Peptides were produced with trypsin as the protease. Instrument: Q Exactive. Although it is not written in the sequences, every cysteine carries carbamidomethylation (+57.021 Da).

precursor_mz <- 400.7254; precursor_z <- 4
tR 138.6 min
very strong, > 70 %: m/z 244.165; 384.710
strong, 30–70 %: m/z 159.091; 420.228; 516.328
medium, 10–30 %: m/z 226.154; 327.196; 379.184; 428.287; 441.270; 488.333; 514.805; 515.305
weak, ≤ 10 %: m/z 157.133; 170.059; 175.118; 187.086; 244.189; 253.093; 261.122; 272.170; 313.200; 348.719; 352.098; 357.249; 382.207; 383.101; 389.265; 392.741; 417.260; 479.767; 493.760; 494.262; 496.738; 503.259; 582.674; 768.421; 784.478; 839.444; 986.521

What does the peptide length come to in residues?
13 residues.

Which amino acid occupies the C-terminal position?
Lysine (K)

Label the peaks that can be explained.
244.17 → y2 +PK
357.25 → y3 +L
428.29 → y4 +A
417.26 → b3 +RFL
516.33 → b4 +V
327.20 → b5(2+) +H
768.42 → b6 +D
384.71 → b6(2+)
839.44 → b7 +A
420.23 → b7(2+)
986.52 → b8 +F
493.76 → b8(2+)
226.15 → y2-H2O
389.27 → a3
488.33 → a4
253.09 → int(HD)
159.09 → imm. W

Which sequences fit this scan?
RFLVHDAFWALPK (confidence 0.99)

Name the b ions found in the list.
b3, b4, b5, b6, b7 and b8.

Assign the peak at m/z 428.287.
m/z 428.287 corresponds to y4, i.e. the last 4 residues (ALPK), charge 1+.